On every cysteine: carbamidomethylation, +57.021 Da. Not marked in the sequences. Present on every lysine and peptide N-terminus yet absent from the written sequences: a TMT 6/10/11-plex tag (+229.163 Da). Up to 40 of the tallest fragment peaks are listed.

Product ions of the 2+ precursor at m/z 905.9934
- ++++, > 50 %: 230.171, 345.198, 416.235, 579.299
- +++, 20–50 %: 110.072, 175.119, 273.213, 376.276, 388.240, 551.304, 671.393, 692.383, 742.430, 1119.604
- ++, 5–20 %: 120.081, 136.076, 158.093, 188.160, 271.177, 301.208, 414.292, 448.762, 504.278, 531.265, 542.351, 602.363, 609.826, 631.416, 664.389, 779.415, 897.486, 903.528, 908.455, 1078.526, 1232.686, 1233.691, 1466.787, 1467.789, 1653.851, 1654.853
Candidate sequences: {"DAYISETSIAGSVLR": "99%"}
Modified residues: only the fixed ones
Share of listed intensity explained: 68%
Backbone bonds with an ion: 8 of 14
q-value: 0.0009
Protein match: Coagulation factor XIII B chain (F13b, Q07968)
Organism: Mus musculus
Precursor neutral mass: 1809.972 Da
Interpreted peaks: 175.119 [y1], 602.363 [y6], 903.528 [y9], 1119.604 [y11], 1232.686 [y12], 1466.787 [y14], 345.198 [b1], 416.235 [b2], 579.299 [b3], 692.383 [b4], 779.415 [b5], 908.455 [b6], 158.093 [y1-NH3], 271.177 [y2-NH3], 1078.526 [b8-H2O], 388.240 [a2], 551.304 [a3], 664.389 [a4], 897.486 [parent-NH3 2+], 136.076 [immonium Y], 230.171 [whole tag], 1233.691 [y12 isotope], 1467.789 [y14 isotope]

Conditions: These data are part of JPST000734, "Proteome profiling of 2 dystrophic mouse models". Sampled organism(s): Mus musculus. Sample details: strain: C57BL/6 background; material: tibialis anterior muscle; health: mixed: healthy and Duchenne muscular dystrophy models; time: 16 weeks of age; multiplexed genotypes: wild type, mdx, mdx52 (3 mice each); fraction: IEF fraction 33. Digestion was done with trypsin. Acquired on Q Exactive with HCD.